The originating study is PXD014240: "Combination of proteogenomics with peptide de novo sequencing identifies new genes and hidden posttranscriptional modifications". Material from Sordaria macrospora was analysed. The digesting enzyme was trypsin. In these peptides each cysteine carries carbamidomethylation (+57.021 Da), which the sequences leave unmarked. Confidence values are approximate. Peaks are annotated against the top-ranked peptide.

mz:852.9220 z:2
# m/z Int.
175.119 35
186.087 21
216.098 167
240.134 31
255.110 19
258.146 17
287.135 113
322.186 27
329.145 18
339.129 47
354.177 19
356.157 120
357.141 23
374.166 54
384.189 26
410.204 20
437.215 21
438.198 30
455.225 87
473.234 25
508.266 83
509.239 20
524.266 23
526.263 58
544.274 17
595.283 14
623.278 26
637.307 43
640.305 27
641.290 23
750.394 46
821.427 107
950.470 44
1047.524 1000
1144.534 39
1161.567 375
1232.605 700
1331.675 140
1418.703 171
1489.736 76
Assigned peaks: {"175.119": "y1+ +R", "322.186": "y2+ +F", "508.266": "y3+ +W", "637.307": "y4+ +E", "750.394": "y5+ +L", "821.427": "y6+ +A", "950.470": "y7+ +E", "1047.524": "y8+ +P", "524.266": "y8++", "1161.567": "y9+ +N", "1232.605": "y10+ +A", "1331.675": "y11+ +V", "1418.703": "y12+ +S", "1489.736": "y13+ +A", "216.098": "b2+ +TN", "287.135": "b3+ +A", "374.166": "b4+ +S", "473.234": "b5+ +V", "544.274": "b6+ +A", "1144.534": "y9-NH3+", "356.157": "b4-H2O+", "357.141": "b4-NH3+", "455.225": "b5-H2O+", "526.263": "b6-H2O+", "640.305": "b7-H2O+", "641.290": "b7-NH3+", "186.087": "internal-NA", "240.134": "internal-ASV-H2O", "258.146": "internal-ASV"}
Candidate peptides:
1. TNASVANPEALEWFR: almost certain
Modified residues: none | Molecular formula: C76H113N21O24 | Error: +1.6 ppm | Intensity explained: 93% | From protein: Acetoacetyl-CoA synthetase (SMACR_01882, A0A8S8ZT66) | Protein positions: 663-677 | Organism: Sordaria macrospora | Measured neutral mass: 1703.829 Da